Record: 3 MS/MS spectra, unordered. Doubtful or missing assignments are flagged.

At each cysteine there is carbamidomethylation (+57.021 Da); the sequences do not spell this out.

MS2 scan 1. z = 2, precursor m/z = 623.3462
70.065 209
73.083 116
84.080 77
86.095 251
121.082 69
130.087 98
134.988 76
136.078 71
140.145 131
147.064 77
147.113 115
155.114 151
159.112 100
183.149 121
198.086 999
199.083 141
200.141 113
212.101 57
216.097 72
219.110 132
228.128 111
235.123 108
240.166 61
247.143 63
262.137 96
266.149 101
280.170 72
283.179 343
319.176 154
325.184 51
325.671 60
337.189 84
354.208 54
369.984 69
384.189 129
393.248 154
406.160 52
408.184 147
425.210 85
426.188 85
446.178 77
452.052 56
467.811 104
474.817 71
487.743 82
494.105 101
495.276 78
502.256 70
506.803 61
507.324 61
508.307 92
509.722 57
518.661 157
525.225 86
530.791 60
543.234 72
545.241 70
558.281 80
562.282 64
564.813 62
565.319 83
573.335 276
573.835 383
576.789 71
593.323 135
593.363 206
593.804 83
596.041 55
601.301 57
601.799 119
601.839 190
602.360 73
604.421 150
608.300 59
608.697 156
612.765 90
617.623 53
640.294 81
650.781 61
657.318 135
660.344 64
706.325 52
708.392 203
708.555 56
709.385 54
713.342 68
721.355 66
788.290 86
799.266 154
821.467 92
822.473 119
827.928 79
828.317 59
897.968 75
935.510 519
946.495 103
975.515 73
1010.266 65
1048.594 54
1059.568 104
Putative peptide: (carb)-GPLNIDSIFVK 0.80; alternatively something else 0.20
Neutral mass: 1244.678 Da
Ion assignments: 70.065 [P immonium], 84.080 [K-NH3 immonium], 86.095 [L/I immonium], 130.087 [y1-NH3], 147.113 [y1], 198.086 [b2], 283.179 [a3], 325.184 [int(PLN)], 393.248 [y3], 408.184 [b4-NH3], 425.210 [b4], 564.813 [y10-NH3²⁺], 565.319 [y10-NH3²⁺ M+1], 573.335 [y10²⁺], 573.835 [y10²⁺ M+1], 593.363 [y5], 708.392 [y6], 821.467 [y7], 935.510 [y8], 1048.594 [y9]

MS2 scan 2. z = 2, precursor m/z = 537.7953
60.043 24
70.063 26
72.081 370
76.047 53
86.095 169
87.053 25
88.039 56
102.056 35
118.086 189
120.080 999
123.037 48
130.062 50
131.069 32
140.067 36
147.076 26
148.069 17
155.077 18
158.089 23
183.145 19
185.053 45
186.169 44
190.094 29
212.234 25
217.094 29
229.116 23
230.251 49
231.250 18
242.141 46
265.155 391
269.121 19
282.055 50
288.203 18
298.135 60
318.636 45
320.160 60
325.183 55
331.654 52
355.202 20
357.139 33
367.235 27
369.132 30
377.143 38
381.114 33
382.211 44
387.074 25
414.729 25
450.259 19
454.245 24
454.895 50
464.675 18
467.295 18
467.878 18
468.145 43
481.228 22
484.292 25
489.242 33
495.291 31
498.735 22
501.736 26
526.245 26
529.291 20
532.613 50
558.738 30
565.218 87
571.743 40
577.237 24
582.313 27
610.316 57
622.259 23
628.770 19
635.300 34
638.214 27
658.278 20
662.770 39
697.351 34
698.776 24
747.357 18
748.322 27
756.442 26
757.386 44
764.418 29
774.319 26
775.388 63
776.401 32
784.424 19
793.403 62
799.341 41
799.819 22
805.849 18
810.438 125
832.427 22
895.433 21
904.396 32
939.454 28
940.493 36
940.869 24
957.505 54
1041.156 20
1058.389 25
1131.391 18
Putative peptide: GPLNIDSIFV 0.99
PTMs: none; Theoretical neutral mass: 1073.5757 Da; Precursor error: +0.3 ppm; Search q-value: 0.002; Species: Haloferax mediterranei; Neutral mass: 1073.576 Da; Peptide ends: one end was not made by the enzyme
Ion assignments: 70.063 [P immonium], 72.081 [V immonium], 86.095 [L/I immonium], 88.039 [D immonium], 118.086 [y1], 120.080 [F immonium], 265.155 [y2], 382.211 [b4], 467.295 [a5], 495.291 [b5], 529.291 [prec-NH3²⁺], 610.316 [b6], 697.351 [b7], 793.403 [b8-NH3], 810.438 [b8], 940.493 [b9-NH3], 957.505 [b9]

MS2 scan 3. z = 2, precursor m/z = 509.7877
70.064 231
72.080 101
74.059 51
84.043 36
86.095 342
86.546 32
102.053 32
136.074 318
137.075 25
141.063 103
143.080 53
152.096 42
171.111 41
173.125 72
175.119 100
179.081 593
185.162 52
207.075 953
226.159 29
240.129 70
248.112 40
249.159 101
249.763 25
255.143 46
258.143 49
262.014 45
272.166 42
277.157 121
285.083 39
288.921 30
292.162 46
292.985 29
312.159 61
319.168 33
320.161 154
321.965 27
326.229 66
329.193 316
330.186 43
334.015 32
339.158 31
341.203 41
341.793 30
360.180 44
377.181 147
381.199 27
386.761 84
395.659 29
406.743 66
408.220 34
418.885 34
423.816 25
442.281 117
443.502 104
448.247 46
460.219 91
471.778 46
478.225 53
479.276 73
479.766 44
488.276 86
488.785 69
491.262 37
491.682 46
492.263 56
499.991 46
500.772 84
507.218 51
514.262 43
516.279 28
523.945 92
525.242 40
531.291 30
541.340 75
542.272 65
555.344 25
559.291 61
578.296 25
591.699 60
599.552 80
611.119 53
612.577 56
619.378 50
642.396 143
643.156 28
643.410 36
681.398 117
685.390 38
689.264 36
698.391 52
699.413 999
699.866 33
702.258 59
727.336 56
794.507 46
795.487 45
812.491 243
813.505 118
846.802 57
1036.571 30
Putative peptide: (carb)-YLGTVLGPR 0.90
PTMs: carbamylation on the N-terminus; Theoretical neutral mass: 1017.5607 Da; Precursor error: +0.1 ppm; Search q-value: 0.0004; Species: Haloferax mediterranei; Neutral mass: 1017.561 Da
Ion assignments: 70.064 [P immonium], 72.080 [V immonium], 74.059 [T immonium], 86.095 [L/I immonium], 136.074 [Y immonium], 171.111 [int(LG)], 175.119 [y1], 179.081 [a1], 207.075 [b1], 255.143 [y2-NH3], 258.143 [int(GTV)], 292.162 [a2], 320.161 [b2], 329.193 [y3], 341.203 [y7-H2O²⁺], 377.181 [b3], 442.281 [y4], 460.219 [b4-H2O], 478.225 [b4], 541.340 [y5], 559.291 [b5-H2O], 642.396 [y6], 681.398 [y7-H2O], 699.413 [y7], 795.487 [y8-NH3], 812.491 [y8]

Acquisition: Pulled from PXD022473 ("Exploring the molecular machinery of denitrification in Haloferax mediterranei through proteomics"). This one is from Haloferax mediterranei ATCC 33500. Recorded for this sample: strain: R-4 (ATCC 33500); material: membrane fraction (detergent micelles); genotype: wild type; treatment: anaerobic with 50 mM nitrate (denitrifying); time: 6 days anaerobic incubation; medium: 20% salt water with 0.5% yeast extract; extract: Triton X-100 solubilised membrane proteins; method: reversed-phase peptide LC, positive ESI QTOF, Auto MS/MS. Enzymatic digestion was performed using trypsin. These are CID spectra.